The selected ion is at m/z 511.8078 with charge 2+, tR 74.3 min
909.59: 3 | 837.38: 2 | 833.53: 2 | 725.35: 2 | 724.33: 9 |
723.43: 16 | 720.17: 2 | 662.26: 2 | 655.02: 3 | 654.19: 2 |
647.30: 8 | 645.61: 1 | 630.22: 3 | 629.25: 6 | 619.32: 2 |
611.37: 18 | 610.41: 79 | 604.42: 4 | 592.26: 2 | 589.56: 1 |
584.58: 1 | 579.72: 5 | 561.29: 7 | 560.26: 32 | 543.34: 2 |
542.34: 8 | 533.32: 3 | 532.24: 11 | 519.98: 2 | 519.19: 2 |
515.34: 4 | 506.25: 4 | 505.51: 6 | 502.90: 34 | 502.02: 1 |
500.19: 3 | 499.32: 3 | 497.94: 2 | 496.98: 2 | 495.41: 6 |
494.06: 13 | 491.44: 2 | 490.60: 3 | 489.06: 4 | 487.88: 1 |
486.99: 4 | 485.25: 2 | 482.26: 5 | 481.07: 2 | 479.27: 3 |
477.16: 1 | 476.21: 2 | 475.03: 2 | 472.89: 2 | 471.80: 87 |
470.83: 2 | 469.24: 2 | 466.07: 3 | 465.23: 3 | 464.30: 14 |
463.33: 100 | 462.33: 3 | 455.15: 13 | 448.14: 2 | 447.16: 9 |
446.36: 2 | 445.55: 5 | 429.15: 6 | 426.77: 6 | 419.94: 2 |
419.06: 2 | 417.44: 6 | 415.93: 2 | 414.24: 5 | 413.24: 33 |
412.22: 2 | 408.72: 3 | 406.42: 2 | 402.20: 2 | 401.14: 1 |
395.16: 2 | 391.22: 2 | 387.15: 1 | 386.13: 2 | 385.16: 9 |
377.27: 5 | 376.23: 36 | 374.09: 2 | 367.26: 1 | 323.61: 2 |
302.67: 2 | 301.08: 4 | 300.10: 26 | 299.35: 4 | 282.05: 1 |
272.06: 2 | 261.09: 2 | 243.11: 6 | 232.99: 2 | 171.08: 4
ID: IGELFSK[TMT6plex] [99%]
Modifications: a TMT 6/10/11-plex tag on K7 | Calculated monoisotopic mass: 1021.6011 Da | Mass error: -0.0 ppm | Share of listed intensity explained: 62% | Protein: DNA-dependent protein kinase catalytic subunit (PRKDC, P78527) | Residues: 149-155 | Species: Homo sapiens | Precursor neutral mass: 1021.601 Da
Peak identities: 376.23 y1 +K[TMT6plex] | 463.33 y2 +S | 610.41 y3 +F | 723.43 y4 +L | 426.77 y5^2+ +E | 909.59 y6 +G | 455.15 y6^2+ | 171.08 b2 +IG | 300.10 b3 +E | 413.24 b4 +L | 560.26 b5 +F | 647.30 b6 +S | 542.34 b5-H2O | 629.25 b6-H2O | 385.16 a4 | 532.24 a5 | 502.90 precursor-H2O^2+ | 377.27 y1 isotope | 414.24 b4 isotope | 464.30 y2 isotope | 543.34 b5-H2O isotope | 561.29 b5 isotope | 611.37 y3 isotope | 724.33 y4 isotope

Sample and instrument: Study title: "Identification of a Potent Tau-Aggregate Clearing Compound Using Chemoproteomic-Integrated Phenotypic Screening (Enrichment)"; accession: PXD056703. The sample comes from Homo sapiens. Conditions of this sample: strain: SH-SY5Y; material: cell lysate; extract: streptavidin enrichment of probe-labelled proteins. Digestion of the proteins employed trypsin. For these measurements the instrument was Orbitrap Fusion Lumos and fragmentation was done by CID. Fragment masses are of low resolution, good to about 0.5 m/z.